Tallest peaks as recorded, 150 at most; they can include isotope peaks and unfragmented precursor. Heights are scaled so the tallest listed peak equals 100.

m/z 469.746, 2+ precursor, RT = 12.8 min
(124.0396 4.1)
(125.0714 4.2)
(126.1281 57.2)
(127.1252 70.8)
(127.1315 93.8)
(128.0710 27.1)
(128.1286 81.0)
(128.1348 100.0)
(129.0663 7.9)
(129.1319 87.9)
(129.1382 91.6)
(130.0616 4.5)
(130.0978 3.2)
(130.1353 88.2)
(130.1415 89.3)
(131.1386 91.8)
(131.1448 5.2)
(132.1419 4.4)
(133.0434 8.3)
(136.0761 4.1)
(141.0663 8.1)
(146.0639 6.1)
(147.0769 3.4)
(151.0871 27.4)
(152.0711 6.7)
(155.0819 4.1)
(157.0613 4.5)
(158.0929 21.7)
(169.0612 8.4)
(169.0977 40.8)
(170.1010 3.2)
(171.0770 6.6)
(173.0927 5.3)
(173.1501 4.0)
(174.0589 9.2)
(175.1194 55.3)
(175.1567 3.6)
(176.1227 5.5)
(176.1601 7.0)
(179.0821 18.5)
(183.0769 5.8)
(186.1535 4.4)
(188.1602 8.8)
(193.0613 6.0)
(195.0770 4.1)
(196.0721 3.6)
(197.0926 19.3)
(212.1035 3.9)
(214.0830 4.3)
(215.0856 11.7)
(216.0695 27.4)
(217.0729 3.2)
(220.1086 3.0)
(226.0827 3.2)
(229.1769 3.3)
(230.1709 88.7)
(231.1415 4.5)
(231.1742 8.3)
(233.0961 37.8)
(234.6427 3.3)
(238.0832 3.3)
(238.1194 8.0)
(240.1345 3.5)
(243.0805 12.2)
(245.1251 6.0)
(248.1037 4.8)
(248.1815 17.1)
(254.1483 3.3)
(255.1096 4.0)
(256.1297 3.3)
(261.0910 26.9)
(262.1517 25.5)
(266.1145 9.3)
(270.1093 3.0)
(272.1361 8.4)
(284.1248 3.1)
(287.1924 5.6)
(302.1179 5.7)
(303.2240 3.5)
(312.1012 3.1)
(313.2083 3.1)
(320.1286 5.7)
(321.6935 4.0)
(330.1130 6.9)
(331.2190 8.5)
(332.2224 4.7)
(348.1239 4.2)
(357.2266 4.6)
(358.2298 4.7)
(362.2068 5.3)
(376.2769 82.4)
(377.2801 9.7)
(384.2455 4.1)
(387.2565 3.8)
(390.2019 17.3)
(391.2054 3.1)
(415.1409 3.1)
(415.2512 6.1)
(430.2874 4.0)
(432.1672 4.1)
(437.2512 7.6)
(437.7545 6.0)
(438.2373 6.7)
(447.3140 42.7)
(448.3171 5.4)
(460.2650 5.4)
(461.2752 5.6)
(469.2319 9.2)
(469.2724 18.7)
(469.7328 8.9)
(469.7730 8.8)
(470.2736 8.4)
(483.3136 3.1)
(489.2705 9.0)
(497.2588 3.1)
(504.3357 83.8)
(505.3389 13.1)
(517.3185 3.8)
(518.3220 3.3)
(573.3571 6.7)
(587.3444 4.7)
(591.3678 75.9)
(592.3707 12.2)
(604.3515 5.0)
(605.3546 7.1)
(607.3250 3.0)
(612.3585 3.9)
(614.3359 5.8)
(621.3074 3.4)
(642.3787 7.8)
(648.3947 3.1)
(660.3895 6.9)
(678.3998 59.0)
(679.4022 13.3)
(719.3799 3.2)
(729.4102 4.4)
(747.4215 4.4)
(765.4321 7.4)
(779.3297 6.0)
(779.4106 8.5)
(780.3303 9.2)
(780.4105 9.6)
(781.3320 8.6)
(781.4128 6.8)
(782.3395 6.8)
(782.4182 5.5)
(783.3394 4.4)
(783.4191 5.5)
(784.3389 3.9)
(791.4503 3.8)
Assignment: (+42.01)-M(+15.99)ASSGAK(+229.16) (prob. 0.99)
Backbone bonds with an ion: 5 of 6; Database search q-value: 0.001; Protein match: Microtubule organization protein AKNA (Akna, Q80VW7); Location: 1-7; Protein's organism: Mus musculus; Measured neutral mass: 937.477 Da; Residues the ladder does not order: M1-A2
Peak annotations:
376.2769	y1
447.3140	y2
504.3357	y3
591.3678	y4
678.3998	y5
261.0910	b2
348.1239	b3
430.2874	y2-NH3
573.3571	y4-H2O
660.3895	y5-H2O
197.0926	b2-CH4SO
243.0805	b2-H2O
284.1248	b3-CH4SO
330.1130	b3-H2O
233.0961	a2
320.1286	a3
230.1709	intact tag
126.1281	tag reporter
127.1252	tag reporter
127.1315	tag reporter
128.1286	tag reporter
128.1348	tag reporter
129.1319	tag reporter
129.1382	tag reporter
130.1353	tag reporter
130.1415	tag reporter
131.1386	tag reporter
131.1448	tag reporter
132.1419	tag reporter M+1
231.1742	intact tag M+1
377.2801	y1 M+1
448.3171	y2 M+1
505.3389	y3 M+1
592.3707	y4 M+1
679.4022	y5 M+1

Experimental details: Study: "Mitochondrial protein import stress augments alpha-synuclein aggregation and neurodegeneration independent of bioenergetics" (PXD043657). The biological material was derived from Mus musculus. Recorded for this sample: material: spinal cord, Triton X-100 insoluble fraction; extract: 0.5% Triton X-100 insoluble fraction. Proteins were digested with trypsin. MS instrument: Orbitrap Fusion Lumos.